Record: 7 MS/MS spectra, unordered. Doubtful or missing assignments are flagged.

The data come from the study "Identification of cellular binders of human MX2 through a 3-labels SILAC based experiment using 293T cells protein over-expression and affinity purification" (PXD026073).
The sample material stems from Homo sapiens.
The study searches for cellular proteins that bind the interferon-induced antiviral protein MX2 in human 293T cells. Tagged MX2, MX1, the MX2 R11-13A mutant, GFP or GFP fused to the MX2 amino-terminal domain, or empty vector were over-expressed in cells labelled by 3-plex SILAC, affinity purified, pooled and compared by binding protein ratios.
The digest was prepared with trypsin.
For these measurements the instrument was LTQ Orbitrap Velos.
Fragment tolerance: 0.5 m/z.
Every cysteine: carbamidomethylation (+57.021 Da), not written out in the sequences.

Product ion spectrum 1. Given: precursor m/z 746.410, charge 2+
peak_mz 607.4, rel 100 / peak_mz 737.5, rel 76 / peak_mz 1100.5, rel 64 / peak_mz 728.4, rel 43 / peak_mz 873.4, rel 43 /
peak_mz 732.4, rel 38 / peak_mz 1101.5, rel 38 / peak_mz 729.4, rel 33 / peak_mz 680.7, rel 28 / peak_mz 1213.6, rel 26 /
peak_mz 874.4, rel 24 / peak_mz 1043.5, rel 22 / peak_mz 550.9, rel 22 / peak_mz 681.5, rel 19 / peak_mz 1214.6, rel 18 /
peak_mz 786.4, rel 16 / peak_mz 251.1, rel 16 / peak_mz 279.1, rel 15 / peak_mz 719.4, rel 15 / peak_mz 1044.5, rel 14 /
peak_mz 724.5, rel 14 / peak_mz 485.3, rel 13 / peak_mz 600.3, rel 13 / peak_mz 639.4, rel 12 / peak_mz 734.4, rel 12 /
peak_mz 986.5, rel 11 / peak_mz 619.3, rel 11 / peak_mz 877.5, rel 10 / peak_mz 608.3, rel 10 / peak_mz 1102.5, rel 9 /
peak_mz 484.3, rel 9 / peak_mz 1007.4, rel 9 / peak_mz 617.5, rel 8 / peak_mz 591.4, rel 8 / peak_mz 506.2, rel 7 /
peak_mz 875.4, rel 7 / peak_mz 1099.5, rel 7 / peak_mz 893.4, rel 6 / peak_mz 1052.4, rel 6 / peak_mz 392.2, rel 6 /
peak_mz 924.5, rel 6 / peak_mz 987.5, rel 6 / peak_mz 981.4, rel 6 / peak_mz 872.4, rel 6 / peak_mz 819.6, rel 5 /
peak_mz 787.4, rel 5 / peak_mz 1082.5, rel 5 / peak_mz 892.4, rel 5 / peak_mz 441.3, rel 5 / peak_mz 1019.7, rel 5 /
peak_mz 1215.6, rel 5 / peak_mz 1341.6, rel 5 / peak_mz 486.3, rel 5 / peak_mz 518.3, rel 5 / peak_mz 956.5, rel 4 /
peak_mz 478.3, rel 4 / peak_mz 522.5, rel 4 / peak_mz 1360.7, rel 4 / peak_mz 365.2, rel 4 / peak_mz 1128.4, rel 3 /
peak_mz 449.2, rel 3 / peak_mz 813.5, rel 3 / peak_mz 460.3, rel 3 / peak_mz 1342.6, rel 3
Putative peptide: MFIGGLSWDTTK[+4.0251]K[+4.0251]
Confidence in the match: high
Competing matches: nothing close
Fragment ions: a(2) 251.1; b(2) 279.1; b(3) 392.2; b(4) 449.2; a(5) 478.3; y(4) 485.3; y(4) M+1 486.3; b(5) 506.2; y(9)²⁺ 522.5; y(10)²⁺ 550.9; a(6) 591.4; y(5) 600.3; y(11)²⁺ 607.4; b(6) 619.3; prec-H2O²⁺ 737.5; y(6) 786.4; y(6) M+1 787.4; y(7) 873.4; y(7) M+1 874.4; b(8) 892.4; y(8) 986.5; y(8) M+1 987.5; b(9) 1007.4; y(9) 1043.5; y(9) M+1 1044.5; y(10)-H2O 1082.5; y(10) 1100.5; y(10) M+1 1101.5; y(11) 1213.6; y(11) M+1 1214.6; b(12) 1341.6; y(12) 1360.7

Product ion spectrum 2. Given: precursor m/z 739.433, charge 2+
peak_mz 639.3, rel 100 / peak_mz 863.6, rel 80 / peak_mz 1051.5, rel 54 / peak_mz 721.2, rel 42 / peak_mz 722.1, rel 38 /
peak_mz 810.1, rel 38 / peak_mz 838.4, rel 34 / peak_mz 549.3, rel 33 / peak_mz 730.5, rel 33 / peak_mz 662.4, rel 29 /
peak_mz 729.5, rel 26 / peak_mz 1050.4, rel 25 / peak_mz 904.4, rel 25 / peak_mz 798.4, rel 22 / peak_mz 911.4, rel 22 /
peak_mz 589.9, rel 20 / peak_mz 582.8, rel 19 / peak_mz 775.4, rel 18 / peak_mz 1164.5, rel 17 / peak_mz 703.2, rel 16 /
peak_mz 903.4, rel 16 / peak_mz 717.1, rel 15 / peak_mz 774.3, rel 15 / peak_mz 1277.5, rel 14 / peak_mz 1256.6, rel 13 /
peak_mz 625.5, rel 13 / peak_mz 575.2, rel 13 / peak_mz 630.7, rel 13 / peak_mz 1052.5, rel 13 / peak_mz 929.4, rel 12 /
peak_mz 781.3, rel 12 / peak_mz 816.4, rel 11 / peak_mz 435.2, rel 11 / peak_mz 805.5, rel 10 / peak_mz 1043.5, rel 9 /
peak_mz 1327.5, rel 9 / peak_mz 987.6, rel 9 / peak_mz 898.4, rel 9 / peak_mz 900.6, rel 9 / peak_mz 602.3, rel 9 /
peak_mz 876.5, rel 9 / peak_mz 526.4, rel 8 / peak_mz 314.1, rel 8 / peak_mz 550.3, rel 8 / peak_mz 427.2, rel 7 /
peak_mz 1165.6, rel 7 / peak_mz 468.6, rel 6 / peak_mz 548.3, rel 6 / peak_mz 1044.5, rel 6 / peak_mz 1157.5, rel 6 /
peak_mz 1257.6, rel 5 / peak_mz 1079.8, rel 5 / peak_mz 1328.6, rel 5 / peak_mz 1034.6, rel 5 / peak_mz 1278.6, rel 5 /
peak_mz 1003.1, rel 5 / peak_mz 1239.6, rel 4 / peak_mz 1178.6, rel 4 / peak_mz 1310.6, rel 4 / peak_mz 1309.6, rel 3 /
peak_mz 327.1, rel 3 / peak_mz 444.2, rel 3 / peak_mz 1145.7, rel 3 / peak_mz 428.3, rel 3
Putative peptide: TVLIM[+15.9949]ELINNVAK[+4.0251]
Confidence in the match: high
Competing matches: nothing close
Fragment ions: b(3) 314.1; b(4) 427.2; y(4) 435.2; y(9)²⁺ 526.4; y(5) 549.3; y(5) M+1 550.3; y(10)²⁺ 582.8; y(11)²⁺ 639.3; y(6) 662.4; b(6) 703.2; prec-H2O²⁺ 730.5; y(7) 775.4; b(7)-H2O 798.4; b(7) 816.4; y(8) 904.4; b(8)-H2O 911.4; b(8) 929.4; y(9)-NH3 1034.6; b(9) 1043.5; b(9) M+1 1044.5; y(9) 1051.5; y(9) M+1 1052.5; b(10) 1157.5; y(10) 1164.5; y(10) M+1 1165.6; b(11)-NH3 1239.6; b(11) 1256.6; b(11) M+1 1257.6; y(11) 1277.5; y(11) M+1 1278.6; b(12)-H2O 1309.6; b(12)-NH3 1310.6; b(12) 1327.5; b(12) M+1 1328.6

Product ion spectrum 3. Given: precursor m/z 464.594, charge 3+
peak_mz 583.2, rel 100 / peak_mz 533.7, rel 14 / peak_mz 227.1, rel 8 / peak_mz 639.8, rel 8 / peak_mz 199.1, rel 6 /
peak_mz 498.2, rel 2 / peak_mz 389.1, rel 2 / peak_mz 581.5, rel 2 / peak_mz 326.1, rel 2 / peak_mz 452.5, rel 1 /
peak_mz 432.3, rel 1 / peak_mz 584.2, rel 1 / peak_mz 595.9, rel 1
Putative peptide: ILVANR[+10.0083]GEIACR[+10.0083]
Confidence in the match: fairly high
Competing matches: nothing close
Fragment ions: b(2) 227.1; y(8)²⁺ 498.2; y(9)²⁺ 533.7; y(10)²⁺ 583.2; y(11)²⁺ 639.8

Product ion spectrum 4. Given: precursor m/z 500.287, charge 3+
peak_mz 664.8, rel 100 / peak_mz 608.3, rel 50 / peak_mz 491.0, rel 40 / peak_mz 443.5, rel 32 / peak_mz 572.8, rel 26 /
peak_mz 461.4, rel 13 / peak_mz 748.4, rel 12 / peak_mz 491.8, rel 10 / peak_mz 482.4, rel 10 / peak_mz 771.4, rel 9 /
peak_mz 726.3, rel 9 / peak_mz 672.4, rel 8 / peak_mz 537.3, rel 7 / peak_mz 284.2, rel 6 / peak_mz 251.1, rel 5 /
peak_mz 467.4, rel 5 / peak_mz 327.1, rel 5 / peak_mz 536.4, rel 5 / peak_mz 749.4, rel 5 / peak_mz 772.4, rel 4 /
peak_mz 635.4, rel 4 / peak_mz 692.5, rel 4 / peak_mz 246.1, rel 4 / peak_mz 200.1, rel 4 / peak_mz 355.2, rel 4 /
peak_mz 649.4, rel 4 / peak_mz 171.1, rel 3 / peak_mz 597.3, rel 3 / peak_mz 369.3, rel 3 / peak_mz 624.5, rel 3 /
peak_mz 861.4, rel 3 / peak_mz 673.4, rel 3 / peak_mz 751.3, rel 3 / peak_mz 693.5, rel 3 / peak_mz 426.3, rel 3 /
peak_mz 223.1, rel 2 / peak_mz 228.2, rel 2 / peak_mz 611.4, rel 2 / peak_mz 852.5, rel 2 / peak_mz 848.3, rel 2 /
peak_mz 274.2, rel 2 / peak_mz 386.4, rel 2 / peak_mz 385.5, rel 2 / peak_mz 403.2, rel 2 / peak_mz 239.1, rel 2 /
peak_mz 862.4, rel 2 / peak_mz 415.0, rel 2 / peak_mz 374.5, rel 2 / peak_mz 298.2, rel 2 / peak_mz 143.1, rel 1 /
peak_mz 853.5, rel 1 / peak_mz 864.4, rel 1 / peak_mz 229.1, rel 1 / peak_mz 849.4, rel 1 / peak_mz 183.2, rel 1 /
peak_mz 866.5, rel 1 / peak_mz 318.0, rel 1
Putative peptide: GILAADESTGSIAK[+4.0251]R[+6.0201]
Confidence in the match: medium
Competing matches: nothing close
Fragment ions: b(2) 171.1; b(3) 284.2; b(4) 355.2; b(5) 426.3; y(10)²⁺ 537.3; y(11)²⁺ 572.8; y(12)²⁺ 608.3; y(6)-NH3 624.5; y(13)²⁺ 664.8

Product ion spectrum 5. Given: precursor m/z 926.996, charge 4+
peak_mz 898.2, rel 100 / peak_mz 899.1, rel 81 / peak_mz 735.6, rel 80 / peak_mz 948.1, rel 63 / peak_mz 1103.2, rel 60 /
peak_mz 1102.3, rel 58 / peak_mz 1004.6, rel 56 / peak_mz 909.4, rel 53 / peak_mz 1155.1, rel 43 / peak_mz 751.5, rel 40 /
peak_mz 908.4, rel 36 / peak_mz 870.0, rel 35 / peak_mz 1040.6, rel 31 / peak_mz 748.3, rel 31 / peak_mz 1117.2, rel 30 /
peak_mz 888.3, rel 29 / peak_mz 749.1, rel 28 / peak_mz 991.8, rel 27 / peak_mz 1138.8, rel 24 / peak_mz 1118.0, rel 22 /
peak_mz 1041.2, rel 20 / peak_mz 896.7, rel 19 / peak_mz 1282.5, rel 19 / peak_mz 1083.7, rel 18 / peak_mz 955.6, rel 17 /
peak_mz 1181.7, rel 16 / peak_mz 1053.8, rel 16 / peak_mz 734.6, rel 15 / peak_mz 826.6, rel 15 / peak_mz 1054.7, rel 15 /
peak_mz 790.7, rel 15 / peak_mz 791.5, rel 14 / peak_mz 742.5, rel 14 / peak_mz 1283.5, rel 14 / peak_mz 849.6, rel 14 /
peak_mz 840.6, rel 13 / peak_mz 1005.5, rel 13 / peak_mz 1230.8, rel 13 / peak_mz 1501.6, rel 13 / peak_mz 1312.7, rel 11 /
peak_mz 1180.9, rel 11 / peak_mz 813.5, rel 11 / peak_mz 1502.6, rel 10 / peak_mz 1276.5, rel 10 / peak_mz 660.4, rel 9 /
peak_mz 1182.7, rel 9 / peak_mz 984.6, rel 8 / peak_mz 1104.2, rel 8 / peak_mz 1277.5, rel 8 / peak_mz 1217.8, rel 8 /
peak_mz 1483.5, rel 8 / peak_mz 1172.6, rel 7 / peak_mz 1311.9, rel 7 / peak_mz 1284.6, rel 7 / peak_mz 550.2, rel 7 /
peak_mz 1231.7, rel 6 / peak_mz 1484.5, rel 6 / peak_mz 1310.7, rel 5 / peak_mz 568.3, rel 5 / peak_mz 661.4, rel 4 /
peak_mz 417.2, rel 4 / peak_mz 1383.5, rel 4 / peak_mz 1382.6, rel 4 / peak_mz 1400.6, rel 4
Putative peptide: ELLTEFGYK[+4.0251]GEETPVIVGSALCALEGR[+6.0201]DPELGLK[+4.0251]
Confidence in the match: high
Competing matches: nothing close
Fragment ions: y(4)-NH3 417.2; b(5)-H2O 568.3; y(6) 660.4; y(6) M+1 661.4; y(13)²⁺ 734.6; y(21)³⁺ 735.6; b(13)²⁺ 751.5; y(15)²⁺ 826.6; y(16)²⁺ 870.0; y(17)²⁺ 898.2; y(18)²⁺ 948.1; b(17)²⁺ 955.6; y(28)³⁺ 991.8; y(19)²⁺ 1004.6; y(29)³⁺ 1040.6; y(30)³⁺ 1083.7; y(21)²⁺ 1102.3; y(31)³⁺ 1117.2; y(32)³⁺ 1155.1; y(23)²⁺ 1217.8; y(24)²⁺ or b(24)-H2O²⁺ 1282.5; y(25)²⁺ 1310.7; b(12)-H2O 1382.6; b(12) 1400.6; b(13) 1501.6; b(13) M+1 1502.6

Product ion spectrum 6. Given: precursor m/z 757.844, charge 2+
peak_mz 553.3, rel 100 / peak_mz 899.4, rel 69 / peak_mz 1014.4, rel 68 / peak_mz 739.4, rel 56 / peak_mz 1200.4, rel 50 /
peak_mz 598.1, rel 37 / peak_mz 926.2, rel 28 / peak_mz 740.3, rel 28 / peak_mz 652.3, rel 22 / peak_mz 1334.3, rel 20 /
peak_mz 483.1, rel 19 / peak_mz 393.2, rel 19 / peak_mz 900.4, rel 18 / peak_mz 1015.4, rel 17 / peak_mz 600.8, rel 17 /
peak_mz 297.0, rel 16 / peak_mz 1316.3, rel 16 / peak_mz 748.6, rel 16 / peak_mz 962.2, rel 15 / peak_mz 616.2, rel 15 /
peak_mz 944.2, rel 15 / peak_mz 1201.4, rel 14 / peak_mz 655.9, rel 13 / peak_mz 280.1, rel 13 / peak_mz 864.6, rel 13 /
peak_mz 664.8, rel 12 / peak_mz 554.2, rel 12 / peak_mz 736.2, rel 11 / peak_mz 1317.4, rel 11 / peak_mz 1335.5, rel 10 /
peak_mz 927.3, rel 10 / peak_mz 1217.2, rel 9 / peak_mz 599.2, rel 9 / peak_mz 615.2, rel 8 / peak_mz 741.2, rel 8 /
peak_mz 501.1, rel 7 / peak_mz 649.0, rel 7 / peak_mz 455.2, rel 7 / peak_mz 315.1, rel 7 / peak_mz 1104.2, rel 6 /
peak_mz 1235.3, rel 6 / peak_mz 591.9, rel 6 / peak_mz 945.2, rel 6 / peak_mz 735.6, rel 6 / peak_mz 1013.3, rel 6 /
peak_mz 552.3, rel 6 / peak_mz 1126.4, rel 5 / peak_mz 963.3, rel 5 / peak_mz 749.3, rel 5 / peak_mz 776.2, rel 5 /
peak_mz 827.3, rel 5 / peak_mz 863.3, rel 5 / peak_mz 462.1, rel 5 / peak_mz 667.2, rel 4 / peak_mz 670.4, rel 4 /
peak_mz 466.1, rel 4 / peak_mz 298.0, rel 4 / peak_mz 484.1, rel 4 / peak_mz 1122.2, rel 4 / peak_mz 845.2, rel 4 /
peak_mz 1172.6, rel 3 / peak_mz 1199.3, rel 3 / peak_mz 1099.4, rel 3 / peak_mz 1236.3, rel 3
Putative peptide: EGQWDCSVCLVR[+6.0201]
Confidence in the match: high
Competing matches: nothing close
Fragment ions: y(2) 280.1; b(3)-H2O 297.0; b(3) 315.1; y(3) 393.2; b(4)-H2O 483.1; b(4) 501.1; y(4) 553.3; y(4) M+1 554.2; b(5)-H2O 598.1; y(9)²⁺ 600.8; b(5) 616.2; y(5) 652.3; y(10)-H2O²⁺ 655.9; y(10)²⁺ 664.8; y(6) 739.4; y(6) M+1 740.3; prec-H2O²⁺ 748.6; b(6) 776.2; b(7)-H2O 845.2; b(7) 863.3; y(7) 899.4; y(7) M+1 900.4; b(8)-H2O 944.2; b(8) 962.2; b(8) M+1 963.3; y(8) 1014.4; y(8) M+1 1015.4; b(9)-H2O 1104.2; b(9) 1122.2; y(9) 1200.4; y(9) M+1 1201.4; b(10) 1235.3; b(10) M+1 1236.3; b(11) 1334.3; b(11) M+1 1335.5

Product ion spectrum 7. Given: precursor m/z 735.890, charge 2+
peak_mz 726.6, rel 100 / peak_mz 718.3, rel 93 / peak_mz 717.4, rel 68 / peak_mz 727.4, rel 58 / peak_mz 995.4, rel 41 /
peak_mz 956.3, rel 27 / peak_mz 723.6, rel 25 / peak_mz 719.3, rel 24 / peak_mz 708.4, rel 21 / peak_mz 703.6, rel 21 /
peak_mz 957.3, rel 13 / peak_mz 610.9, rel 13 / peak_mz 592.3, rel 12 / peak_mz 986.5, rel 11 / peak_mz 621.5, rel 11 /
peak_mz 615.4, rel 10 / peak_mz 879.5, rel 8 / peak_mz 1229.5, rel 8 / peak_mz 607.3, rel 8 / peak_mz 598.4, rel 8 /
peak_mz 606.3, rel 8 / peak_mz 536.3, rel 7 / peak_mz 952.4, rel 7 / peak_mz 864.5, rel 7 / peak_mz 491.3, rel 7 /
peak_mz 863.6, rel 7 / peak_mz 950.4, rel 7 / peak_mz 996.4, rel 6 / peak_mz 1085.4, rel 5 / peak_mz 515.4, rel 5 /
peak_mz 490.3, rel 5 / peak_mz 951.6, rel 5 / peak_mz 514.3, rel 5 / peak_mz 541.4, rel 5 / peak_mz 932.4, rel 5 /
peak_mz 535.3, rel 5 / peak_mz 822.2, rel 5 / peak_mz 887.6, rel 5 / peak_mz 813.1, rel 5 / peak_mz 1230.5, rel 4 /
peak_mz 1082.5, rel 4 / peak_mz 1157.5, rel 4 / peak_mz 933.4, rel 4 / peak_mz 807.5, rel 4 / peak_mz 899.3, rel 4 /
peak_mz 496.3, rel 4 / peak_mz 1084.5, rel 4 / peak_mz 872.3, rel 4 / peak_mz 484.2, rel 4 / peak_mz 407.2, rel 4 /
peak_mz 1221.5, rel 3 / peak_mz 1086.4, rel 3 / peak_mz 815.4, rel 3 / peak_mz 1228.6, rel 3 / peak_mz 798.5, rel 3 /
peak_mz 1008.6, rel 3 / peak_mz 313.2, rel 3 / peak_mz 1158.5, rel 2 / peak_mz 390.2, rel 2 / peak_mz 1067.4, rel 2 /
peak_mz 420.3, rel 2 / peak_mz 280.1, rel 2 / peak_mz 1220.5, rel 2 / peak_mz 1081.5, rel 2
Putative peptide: IQFK[+4.0251]QDDGTGPEK[+4.0251]
Confidence in the match: low
Competing matches: nothing close
Fragment ions: y(2) 280.1; y(5) 535.3; y(6) 592.3; y(11)²⁺ 615.4; a(5) 621.5; prec-H2O²⁺ 726.6; b(7) 879.5; y(9)-H2O 932.4; y(9) 950.4; y(10) 1082.5; y(11) 1229.5; y(11) M+1 1230.5